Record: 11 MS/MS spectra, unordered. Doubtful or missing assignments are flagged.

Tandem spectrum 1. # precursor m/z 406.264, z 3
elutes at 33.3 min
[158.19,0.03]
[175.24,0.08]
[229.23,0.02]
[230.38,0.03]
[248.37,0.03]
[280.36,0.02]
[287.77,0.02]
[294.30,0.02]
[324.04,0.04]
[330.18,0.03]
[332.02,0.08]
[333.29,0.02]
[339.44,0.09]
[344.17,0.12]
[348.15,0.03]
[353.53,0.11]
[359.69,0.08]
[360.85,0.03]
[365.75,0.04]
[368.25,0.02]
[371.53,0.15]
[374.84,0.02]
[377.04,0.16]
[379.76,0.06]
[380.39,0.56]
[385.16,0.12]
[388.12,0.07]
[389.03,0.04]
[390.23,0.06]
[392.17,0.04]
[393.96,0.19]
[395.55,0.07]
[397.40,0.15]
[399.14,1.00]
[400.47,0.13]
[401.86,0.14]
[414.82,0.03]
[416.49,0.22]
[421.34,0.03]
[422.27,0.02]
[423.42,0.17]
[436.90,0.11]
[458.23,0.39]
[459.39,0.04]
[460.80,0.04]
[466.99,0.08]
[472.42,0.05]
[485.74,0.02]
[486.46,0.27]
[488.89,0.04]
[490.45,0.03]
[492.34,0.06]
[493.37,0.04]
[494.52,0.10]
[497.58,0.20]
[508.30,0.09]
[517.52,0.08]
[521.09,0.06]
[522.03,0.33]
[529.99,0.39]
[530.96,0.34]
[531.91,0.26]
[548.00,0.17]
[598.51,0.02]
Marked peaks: y1 +R (175.24), y4 +IVA (458.23), b3^2 +[TMT6plex]-K[TMT6plex]GD (380.39), b4^2 +I (436.90), b5^2 +V (486.46), b6^2 +A (522.03), precursor-H2O^3 (400.47), y4 iso1 (459.39)
Candidates:
1. [TMT6plex]-K[TMT6plex]GDIVAR, outside chance

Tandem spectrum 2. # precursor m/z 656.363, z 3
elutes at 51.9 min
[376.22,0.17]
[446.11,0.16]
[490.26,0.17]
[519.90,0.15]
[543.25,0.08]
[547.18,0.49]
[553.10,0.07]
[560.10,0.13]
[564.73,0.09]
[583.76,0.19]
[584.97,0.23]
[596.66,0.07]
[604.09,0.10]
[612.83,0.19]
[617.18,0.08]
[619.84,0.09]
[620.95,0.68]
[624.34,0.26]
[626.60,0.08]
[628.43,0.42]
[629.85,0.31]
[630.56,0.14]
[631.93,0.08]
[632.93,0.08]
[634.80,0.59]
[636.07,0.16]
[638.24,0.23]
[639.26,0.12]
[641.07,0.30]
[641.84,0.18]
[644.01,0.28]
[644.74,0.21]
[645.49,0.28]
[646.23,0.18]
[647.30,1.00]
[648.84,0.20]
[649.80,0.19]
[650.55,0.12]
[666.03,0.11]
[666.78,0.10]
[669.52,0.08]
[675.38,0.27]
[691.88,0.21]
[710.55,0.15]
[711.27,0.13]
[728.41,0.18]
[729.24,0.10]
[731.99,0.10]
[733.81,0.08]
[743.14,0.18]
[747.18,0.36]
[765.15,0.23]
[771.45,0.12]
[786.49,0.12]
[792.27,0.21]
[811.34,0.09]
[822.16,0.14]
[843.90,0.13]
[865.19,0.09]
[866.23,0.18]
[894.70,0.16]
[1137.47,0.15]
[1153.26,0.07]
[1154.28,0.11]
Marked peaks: no ion series assigned
Candidates: no reliable match

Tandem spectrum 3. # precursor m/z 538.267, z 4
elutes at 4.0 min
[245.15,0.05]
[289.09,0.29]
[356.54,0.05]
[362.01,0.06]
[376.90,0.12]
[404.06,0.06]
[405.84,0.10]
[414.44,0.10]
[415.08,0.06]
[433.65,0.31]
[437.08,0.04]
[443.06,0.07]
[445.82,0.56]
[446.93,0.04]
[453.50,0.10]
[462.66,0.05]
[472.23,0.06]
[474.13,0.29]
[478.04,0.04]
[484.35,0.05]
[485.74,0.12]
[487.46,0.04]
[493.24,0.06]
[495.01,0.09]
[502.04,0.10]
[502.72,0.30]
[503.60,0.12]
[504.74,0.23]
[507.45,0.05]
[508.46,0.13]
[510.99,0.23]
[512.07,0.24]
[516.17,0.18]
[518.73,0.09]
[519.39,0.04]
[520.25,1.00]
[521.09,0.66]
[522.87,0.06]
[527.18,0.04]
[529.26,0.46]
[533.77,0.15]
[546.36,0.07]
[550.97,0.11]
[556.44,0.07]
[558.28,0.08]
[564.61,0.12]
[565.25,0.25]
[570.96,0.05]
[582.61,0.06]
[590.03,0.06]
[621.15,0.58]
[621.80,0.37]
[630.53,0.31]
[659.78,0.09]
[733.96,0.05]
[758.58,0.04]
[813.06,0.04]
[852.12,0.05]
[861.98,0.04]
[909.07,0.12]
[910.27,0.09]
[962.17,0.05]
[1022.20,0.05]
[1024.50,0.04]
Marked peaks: no ion series assigned
Candidates: not identified

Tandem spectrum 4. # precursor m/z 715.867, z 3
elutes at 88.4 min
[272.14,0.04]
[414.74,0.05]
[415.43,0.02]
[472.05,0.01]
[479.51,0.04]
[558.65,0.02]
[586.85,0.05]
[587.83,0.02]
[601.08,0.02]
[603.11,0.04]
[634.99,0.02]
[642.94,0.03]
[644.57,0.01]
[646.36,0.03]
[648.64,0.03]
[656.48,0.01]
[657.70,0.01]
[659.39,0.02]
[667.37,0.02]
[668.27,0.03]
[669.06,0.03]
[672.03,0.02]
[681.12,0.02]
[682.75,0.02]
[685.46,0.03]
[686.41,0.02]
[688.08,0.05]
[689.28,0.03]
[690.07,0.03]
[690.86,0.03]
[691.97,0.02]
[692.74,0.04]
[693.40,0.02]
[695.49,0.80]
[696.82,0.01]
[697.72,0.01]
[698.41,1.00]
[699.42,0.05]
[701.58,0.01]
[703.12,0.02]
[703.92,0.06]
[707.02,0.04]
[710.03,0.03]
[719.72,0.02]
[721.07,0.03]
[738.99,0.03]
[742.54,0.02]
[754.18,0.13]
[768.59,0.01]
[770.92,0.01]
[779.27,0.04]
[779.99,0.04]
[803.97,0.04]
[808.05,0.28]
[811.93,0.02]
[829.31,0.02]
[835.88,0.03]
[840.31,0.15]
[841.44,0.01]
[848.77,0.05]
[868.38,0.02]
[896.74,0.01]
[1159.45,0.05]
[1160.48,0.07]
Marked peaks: no ion series assigned
Candidates: unknown

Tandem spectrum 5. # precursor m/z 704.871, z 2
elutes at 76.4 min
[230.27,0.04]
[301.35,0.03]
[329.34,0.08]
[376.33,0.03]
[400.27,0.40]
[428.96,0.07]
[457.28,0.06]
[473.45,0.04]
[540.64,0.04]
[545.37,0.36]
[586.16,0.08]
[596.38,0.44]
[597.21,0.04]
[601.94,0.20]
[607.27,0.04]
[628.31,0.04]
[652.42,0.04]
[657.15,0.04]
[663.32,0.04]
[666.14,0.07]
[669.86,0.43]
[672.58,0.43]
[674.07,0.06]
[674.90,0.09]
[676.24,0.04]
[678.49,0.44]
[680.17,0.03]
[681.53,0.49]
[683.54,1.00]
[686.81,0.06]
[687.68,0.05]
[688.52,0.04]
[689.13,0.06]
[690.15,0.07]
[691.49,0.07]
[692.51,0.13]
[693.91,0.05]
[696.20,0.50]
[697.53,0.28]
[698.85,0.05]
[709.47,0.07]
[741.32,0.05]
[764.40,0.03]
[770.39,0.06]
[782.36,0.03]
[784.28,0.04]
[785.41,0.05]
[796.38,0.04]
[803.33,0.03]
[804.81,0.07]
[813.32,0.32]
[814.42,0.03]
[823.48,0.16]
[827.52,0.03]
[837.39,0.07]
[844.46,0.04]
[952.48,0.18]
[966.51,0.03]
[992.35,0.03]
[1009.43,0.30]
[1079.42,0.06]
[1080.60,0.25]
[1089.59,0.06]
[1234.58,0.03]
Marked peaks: no ion series assigned
Candidates: no confident match

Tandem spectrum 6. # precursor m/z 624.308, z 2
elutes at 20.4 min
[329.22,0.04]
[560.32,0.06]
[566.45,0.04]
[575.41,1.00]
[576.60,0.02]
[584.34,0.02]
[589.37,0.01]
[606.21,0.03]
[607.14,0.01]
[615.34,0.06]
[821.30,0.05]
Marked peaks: y3 +PGR (329.22), b6-H3PO4 (821.30), precursor-H3PO4^2 (575.41)
Candidates:
1. [TMT6plex]-LGSQHS[Phospho]PGR, favoured

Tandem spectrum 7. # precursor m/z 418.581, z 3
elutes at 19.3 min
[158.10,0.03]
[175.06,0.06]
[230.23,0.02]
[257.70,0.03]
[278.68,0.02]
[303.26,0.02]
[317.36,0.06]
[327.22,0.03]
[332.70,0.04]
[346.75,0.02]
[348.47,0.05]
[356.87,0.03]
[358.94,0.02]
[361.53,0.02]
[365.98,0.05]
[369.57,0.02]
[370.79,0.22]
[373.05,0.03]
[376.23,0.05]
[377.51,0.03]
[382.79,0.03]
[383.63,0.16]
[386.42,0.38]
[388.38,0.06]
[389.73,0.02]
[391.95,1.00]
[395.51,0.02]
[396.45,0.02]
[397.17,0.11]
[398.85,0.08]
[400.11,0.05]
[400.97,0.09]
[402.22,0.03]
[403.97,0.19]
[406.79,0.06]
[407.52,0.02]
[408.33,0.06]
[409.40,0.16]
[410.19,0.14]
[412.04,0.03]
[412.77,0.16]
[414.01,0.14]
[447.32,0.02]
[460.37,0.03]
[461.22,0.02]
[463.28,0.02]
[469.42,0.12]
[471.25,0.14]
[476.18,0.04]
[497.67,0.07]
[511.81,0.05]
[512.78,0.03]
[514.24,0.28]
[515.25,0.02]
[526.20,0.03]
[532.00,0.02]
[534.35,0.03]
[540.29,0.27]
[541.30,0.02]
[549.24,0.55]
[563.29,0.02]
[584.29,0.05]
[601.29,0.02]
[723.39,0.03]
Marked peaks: y1 +R (175.06), y5 (514.24), y5^2 (257.70), y7^2 +IR (391.95), y9^2 +PG (469.42), b3 +[TMT6plex]-SPG (471.25), b4 +I (584.29), b5^2 +R (370.79), b8^2 +PNA (511.81), b9^2 +G (540.29), y1-NH3 (158.10), b2-NH3 (397.17), a2 (386.42), precursor-H2O^3 (412.77), y5 iso1 (515.25)
Candidates:
1. [TMT6plex]-SPGIRPNAGR, probable
Modifications: a TMT 6/10/11-plex tag on the N-terminus; Molecular formula: C50[13C]4H93N18[15N]O15; Backbone bonds with an ion: 6 of 9

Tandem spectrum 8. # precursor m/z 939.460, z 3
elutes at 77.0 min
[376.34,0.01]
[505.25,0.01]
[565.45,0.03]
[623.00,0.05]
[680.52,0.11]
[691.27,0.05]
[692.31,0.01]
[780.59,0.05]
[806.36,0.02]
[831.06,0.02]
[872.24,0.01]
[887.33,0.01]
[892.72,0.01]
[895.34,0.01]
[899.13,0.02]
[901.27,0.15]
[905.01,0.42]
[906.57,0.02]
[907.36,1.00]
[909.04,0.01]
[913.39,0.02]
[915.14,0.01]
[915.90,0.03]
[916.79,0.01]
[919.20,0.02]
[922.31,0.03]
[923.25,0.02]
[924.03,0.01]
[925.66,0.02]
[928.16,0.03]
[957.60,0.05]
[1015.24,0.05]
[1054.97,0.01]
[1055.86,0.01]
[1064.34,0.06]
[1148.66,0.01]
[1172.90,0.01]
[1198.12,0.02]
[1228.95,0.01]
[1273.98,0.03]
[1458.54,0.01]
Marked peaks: no ion series assigned
Candidates: no reliable match

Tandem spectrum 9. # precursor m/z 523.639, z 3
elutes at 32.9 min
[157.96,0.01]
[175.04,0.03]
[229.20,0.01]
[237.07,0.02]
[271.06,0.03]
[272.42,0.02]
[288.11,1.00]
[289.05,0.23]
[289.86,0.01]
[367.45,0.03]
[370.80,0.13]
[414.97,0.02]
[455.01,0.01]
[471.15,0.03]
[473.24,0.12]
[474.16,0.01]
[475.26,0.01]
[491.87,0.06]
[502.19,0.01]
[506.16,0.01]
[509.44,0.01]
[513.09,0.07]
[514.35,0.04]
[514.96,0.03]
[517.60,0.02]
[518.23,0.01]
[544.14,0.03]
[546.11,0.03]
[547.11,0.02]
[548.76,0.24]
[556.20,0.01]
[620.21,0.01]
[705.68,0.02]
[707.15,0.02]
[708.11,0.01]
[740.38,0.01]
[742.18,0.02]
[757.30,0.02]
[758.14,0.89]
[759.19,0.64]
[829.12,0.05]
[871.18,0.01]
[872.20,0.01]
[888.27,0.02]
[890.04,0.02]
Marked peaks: y2 +PK[TMT6plex] (473.24), y2^2 (237.07), y3 +A (544.14), y5^2 +PV (370.80), y8^2 +EAS (514.35), b6 (829.12), b6^2 (414.97), b8^2 +PV (513.09), b9^2 +A (548.76), y2 iso1 (474.16)
Candidates:
1. [TMT6plex]-SQPEASPVAPK[TMT6plex], uncertain

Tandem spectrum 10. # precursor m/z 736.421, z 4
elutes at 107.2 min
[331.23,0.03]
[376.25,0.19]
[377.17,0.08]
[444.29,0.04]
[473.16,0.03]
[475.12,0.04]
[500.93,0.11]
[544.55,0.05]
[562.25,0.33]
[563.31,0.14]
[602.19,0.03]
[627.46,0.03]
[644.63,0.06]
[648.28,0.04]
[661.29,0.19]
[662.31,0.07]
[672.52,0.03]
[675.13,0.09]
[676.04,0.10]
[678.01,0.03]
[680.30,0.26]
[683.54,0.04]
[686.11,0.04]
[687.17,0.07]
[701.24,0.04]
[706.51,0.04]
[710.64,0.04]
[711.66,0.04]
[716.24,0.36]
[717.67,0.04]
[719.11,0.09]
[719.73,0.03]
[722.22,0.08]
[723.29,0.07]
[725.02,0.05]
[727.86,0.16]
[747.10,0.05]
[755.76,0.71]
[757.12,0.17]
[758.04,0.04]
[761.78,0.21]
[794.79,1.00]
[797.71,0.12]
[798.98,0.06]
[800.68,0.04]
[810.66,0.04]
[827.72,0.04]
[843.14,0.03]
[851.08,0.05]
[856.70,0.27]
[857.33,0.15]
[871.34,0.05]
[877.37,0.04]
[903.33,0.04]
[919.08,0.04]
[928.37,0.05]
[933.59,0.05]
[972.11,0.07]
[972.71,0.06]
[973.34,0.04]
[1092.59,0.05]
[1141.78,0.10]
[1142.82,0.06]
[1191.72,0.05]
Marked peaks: no ion series assigned
Candidates: unassigned

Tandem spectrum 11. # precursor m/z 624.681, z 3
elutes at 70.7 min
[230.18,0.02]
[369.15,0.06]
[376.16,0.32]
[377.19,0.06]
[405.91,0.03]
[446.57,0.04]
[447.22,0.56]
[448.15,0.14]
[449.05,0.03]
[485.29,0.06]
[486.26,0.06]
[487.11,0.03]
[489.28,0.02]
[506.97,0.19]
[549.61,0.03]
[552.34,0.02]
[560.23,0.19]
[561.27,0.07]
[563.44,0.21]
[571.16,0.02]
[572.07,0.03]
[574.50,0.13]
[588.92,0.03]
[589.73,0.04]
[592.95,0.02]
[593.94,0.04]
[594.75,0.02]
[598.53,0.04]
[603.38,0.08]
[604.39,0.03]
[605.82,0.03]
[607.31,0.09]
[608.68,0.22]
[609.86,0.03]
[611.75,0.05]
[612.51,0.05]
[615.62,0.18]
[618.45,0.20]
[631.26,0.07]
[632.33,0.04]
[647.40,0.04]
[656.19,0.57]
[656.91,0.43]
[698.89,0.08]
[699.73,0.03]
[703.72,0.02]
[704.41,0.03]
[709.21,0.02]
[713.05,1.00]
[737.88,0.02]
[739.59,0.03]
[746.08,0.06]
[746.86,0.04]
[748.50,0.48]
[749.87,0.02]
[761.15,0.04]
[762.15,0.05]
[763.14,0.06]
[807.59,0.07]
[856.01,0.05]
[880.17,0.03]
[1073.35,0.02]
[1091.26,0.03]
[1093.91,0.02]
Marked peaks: no ion series assigned
Candidates: none found

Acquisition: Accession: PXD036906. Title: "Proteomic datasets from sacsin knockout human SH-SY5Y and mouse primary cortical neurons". Taxonomy: Mus musculus. Proteins were digested with trypsin. Fragmentation type: CID. MS2 resolution: low (0.5 m/z tolerance).